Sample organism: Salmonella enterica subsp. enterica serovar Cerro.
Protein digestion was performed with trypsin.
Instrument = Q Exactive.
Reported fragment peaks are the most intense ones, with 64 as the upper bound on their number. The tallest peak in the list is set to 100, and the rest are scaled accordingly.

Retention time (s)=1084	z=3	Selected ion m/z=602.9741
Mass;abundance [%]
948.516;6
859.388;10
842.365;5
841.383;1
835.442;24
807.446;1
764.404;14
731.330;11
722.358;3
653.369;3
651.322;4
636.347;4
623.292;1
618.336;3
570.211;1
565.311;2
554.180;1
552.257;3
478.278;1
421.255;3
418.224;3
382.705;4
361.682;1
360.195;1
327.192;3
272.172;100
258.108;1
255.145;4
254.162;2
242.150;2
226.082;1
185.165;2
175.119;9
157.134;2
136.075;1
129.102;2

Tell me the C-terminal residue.
Arginine, written R.

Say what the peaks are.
{"175.119": "y1", "185.165": "a2", "242.150": "internal LQ", "254.162": "y2-H2O", "255.145": "y2-NH3", "258.108": "internal QE", "272.172": "y2", "382.705": "b8 2+", "418.224": "b9 2+", "421.255": "b4", "478.278": "b5", "565.311": "b6", "618.336": "b7-H2O", "636.347": "b7", "731.330": "y6", "764.404": "b8", "807.446": "a9", "835.442": "b9", "841.383": "y7-H2O", "842.365": "y7-NH3", "859.388": "y7", "948.516": "b10"}

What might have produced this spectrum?
1) IVAHGSAQALQENTDPR, probability 0.99

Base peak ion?
m/z 272.172 is due to y2, that is, the last 2 residues (PR), charge 1+.

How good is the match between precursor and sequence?
Calculated m/z: 602.9746; error: -0.9 ppm.

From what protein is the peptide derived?
Intermembrane phospholipid transport system ATP-binding protein MlaF (mlaF, A0A2T9Q7H0), residues 223 to 239 (other genes whose proteins hold it: 1).

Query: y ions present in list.
y1, y2, y6 and y7.